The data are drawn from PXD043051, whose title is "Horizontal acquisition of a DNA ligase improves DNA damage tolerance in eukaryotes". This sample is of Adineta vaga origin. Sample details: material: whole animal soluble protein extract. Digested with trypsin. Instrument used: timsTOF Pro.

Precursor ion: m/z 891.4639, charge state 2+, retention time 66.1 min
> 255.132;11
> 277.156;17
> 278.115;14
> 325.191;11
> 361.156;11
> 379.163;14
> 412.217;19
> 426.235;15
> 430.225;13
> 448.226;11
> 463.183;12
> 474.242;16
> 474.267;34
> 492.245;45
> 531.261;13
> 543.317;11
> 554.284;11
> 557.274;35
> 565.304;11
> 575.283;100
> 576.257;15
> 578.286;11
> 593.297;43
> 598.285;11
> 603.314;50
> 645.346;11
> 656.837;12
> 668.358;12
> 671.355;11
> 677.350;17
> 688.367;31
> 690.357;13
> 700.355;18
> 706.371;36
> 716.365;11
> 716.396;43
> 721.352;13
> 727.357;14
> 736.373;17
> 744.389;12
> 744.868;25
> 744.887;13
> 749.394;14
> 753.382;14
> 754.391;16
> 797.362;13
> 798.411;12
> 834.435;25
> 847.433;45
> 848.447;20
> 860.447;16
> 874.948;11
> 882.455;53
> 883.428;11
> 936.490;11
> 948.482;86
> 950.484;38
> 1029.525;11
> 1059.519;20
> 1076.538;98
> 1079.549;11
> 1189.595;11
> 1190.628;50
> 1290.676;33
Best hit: IYNTTLQTMLEQAQK (99%)
PTMs: none
Formula: C77H128N20O26S
Error: +5.8 ppm
Intensity explained: 60%
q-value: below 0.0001
Peaks accounted for: b2 = 277.156, internal-YN = 278.115, internal-QTM = 361.156, internal-YNT = 379.163, b4-H2O = 474.242, y4 = 474.267, b4 = 492.245, b5-H2O = 575.283, b5-NH3 = 576.257, b5 = 593.297, y5 = 603.314, b6-H2O = 688.367, b6 = 706.371, y6 = 716.396, y13-H2O++ = 744.389, y13-NH3++ = 744.868, y13-H2O++ 13C = 744.887, y13++ = 753.382, b7 = 834.435, y7 = 847.433, precursor-H2O++ = 882.455, y8 = 948.482, y9-NH3 = 1059.519, y9 = 1076.538, y11 = 1290.676